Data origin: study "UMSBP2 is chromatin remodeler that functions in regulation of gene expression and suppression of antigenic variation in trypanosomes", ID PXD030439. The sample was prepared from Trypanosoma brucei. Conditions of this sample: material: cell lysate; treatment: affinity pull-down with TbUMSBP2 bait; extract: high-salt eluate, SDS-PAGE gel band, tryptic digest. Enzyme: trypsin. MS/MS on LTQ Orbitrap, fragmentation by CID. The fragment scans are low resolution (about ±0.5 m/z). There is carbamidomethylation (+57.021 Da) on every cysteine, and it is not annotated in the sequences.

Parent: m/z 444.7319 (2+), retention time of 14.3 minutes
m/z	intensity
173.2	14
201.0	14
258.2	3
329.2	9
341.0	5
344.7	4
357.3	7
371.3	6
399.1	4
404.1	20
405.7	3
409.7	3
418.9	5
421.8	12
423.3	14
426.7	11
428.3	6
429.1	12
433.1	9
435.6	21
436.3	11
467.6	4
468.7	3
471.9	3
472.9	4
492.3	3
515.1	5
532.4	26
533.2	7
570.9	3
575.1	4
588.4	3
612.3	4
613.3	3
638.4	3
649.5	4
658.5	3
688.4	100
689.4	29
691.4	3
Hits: {"TVGVQGDGR": "fairly confident"}
Modifications: none | Calculated mass: 887.4461 Da | Bond coverage: 4 of 8 | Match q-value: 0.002 | Species: Trypanosoma brucei | Residues the ladder does not order: T1-V2, G6-R9
Annotated peaks: 173.2 is a2, 201.0 is b2, 258.2 is b3, 329.2 is y3-18 or a4, 344.7 is y7^2, 357.3 is b4, 404.1 is y4, 435.6 is precursor-18^2, 532.4 is y5, 533.2 is y5 isotope, 688.4 is y7, 689.4 is y7 isotope